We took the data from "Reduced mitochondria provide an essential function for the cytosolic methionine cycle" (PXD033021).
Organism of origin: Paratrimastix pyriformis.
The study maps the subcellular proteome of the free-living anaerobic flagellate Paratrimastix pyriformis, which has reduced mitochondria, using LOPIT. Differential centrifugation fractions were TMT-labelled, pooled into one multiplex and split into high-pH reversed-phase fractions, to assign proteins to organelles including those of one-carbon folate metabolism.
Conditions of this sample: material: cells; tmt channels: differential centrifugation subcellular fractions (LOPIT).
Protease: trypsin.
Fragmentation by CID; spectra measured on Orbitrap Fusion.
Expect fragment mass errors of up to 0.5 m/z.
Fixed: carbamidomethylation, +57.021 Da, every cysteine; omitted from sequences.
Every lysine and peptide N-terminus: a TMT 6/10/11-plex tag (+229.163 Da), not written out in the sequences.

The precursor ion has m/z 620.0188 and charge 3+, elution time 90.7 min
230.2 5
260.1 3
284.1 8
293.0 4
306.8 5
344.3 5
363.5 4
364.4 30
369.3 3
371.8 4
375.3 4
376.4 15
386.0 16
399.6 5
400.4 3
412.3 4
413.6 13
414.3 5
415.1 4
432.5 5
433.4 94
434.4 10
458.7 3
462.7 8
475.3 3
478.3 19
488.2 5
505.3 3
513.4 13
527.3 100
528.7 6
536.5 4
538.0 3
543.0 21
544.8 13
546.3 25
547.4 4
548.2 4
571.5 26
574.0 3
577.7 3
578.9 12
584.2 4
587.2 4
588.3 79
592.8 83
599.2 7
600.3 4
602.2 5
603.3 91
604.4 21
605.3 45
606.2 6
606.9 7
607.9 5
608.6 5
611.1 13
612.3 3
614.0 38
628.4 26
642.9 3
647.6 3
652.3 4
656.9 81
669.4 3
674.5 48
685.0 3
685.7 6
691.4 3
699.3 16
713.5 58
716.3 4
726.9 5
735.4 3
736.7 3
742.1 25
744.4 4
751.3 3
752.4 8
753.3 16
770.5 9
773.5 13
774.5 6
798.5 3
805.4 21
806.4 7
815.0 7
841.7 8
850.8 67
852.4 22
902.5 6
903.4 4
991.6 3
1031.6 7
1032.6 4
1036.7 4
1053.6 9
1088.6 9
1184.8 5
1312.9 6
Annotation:
376.4,y1
433.4,y2
546.3,y3
603.3,y4
674.5,y5
805.4,y6
991.6,y8
1088.6,y9
544.8,y9++
669.4,b3
770.5,b4
462.7,b6++
1053.6,b7
527.3,b7++
592.8,b8++
628.4,b9++
656.9,b10++
713.5,b11++
742.1,b12++
752.4,b4-H2O
753.3,b4-NH3
386.0,b4++ or b1
614.0,parent-H2O+++
547.4,y3 iso1
604.4,y4 iso1
806.4,y6 iso1
Potential peptides:
1. RPWTPGEMAGLGK 0.99
Mods: only the fixed ones
Formula: C78[13C]8H138N20[15N]2O21S
Theoretical neutral mass: 1857.0337 Da
Matched intensity: 56%
Cleavages seen: 10 of 12
Protein's organism: Paratrimastix pyriformis
Measured neutral mass: 1857.035 Da
Order taken from the database: R1-W3